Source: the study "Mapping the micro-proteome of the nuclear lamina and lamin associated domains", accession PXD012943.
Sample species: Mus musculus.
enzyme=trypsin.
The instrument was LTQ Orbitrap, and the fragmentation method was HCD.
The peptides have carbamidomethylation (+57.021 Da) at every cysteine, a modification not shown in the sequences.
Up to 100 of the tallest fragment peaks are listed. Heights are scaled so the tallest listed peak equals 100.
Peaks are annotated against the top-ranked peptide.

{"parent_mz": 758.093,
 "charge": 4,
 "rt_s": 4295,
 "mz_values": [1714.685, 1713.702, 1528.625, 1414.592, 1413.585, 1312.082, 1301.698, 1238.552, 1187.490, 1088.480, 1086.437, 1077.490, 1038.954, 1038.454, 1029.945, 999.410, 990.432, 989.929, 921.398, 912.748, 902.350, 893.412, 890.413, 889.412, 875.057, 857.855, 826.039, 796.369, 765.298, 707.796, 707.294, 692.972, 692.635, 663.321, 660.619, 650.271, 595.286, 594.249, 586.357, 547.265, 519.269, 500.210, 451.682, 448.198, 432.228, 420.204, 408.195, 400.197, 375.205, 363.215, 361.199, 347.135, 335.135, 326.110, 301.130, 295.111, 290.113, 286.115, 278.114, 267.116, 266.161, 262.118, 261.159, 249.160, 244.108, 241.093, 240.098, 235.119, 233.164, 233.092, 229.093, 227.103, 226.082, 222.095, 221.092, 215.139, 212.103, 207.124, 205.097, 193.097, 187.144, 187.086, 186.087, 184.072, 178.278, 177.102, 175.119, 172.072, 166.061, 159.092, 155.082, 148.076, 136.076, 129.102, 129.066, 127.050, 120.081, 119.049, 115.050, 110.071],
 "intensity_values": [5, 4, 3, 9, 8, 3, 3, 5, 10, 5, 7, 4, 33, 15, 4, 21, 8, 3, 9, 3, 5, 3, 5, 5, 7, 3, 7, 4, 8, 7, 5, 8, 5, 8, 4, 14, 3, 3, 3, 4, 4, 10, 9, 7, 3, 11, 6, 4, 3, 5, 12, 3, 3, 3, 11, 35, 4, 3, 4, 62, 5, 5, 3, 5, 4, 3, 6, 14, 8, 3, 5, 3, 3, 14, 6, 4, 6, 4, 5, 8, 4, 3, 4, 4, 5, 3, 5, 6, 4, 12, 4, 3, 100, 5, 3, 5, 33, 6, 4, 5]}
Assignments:
m/z 110.071: imm. H
m/z 115.050: internal GG
m/z 120.081: imm. F
m/z 136.076: imm. Y
m/z 159.092: imm. W
m/z 175.119: y1
m/z 177.102: internal FG-CO
m/z 205.097: internal FG
m/z 207.124: internal PH-CO
m/z 212.103: internal NP
m/z 227.103: internal PE
m/z 233.164: internal IF-CO
m/z 235.119: internal PH
m/z 244.108: internal GW
m/z 261.159: internal IF
m/z 262.118: internal FGG
m/z 266.161: internal HK
m/z 267.116: a2
m/z 295.111: b2
m/z 301.130: internal GGW
m/z 361.199: y2
m/z 363.215: internal PHK
m/z 375.205: internal IFGG
m/z 400.197: internal GGWV
m/z 408.195: b3
m/z 448.198: internal FGGW
m/z 451.682: y6²⁺
m/z 500.210: y7²⁺
m/z 594.249: y9²⁺
m/z 650.271: y4
m/z 663.321: internal PHKGEN
m/z 692.635: y17³⁺
m/z 692.972: y17³⁺ 13C
m/z 707.294: y11²⁺
m/z 707.796: y11²⁺ 13C
m/z 765.298: y5
m/z 902.350: y6
m/z 921.398: y15²⁺
m/z 989.929: y16²⁺
m/z 999.410: y7
m/z 1029.945: y17-NH3²⁺
m/z 1038.454: y17²⁺
m/z 1038.954: y17²⁺ 13C
m/z 1086.437: y8
m/z 1187.490: y9
m/z 1413.585: y11
m/z 1414.592: y11 13C
m/z 1713.702: y14
Hits:
1) MYIFGGWVPHKGENPETSPHDCEWR, 99%
Elemental formula: C136H189N37O39S2
Monoisotopic mass: 3028.3385 Da
Intensity explained: 71%
Bond coverage: 15 of 24
Source protein: Host cell factor 2 (Hcfc2, Q9D968)
Location: 257-281
Measured neutral mass: 3028.343 Da
Order not fixed by the main ion series: M1-Y2, F4-V8, G12-N14, P15-E16, C22-E23